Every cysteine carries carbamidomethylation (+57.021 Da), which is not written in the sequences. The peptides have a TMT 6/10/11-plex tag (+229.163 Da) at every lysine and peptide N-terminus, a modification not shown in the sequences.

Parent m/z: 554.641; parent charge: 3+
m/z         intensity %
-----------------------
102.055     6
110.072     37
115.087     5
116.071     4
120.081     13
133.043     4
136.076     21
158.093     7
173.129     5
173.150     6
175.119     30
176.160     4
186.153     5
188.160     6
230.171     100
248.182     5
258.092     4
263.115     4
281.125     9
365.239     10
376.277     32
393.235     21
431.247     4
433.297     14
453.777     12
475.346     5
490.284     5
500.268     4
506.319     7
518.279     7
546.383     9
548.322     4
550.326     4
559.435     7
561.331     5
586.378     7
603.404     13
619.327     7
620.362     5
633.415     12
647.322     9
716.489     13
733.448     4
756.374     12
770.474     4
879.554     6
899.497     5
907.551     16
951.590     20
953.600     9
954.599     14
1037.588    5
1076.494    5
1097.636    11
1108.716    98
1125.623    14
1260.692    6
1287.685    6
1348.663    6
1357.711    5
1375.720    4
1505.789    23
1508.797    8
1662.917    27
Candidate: KFGDMSYSIR (confidence 90%)
Modifications: only the fixed ones; Explained intensity: 28%; Bonds covered: 4 of 9; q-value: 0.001; Protein match: Tumor protein D53 (TPD52L1, Q16890); Protein's organism: Homo sapiens; Observed mass: 1660.901 Da
Marked peaks: imm. F (120.081), imm. Y (136.076), y1-NH3 (158.093), y1 (175.119), intact tag (230.171), b4 2+ (453.777), a1 (559.435), b2-H2O (716.489), y6 (756.374), b5 (1037.588), b7 (1287.685)

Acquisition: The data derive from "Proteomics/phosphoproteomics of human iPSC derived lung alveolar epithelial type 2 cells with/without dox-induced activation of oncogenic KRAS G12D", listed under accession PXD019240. Sample organism: Homo sapiens. Experimental condition: strain: iPSC line with NKX2-1 GFP and SFTPC tdTomato reporters; material: iPSC-derived alveolar epithelial type 2 cells; genotype: doxycycline-inducible KRAS G12D in AAVS1; extract: whole proteome; tmt mix: doxycycline vs vehicle. Digestion was done with trypsin. Spectra were acquired on Q Exactive HF-X. Fragment m/z values are singly charged equivalents where a charge could be assigned, and as recorded otherwise.